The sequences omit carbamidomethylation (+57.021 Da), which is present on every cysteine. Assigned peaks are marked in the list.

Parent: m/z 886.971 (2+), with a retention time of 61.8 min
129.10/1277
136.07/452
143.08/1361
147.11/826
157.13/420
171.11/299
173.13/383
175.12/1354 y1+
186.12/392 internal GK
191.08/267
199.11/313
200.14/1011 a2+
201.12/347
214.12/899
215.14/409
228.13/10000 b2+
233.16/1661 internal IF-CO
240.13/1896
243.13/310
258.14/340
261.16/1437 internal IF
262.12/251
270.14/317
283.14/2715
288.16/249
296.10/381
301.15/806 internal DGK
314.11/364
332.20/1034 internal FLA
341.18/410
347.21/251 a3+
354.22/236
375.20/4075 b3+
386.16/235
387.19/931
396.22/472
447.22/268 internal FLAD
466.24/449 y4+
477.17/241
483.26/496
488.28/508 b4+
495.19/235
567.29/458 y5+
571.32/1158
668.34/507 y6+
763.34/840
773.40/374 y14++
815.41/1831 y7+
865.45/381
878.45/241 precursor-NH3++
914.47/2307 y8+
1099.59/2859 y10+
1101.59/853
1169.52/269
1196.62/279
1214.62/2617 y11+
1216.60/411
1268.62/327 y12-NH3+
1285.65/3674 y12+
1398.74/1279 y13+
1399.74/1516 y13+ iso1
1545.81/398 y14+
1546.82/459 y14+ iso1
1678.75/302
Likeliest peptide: [Carbamyl]-AIFLADGKVFTTGFSR
Certainty: firm, 99%
Modifications: carbamylation on the N-terminus; Calculated mass: 1771.9257 Da; Explained intensity: 66%; Bond coverage: 11 of 15; Source protein: Coronin-1B (CORO1B, Q9BR76); Location: 226-241; Taxon: Homo sapiens; Neutral mass: 1771.927 Da

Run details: The sample was obtained from Homo sapiens. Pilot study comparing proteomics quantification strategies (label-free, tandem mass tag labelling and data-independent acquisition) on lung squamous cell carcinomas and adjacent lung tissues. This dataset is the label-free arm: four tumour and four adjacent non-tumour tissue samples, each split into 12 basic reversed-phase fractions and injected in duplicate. The sample: material: lung tissue; clinical group: lung squamous cell carcinoma tumor; method: label-free LC-MS/MS, Q Exactive, basic reversed-phase fractionation; fraction: bRPLC fraction 06. Peptides were produced with trypsin as the protease. Spectra were acquired by HCD fragmentation.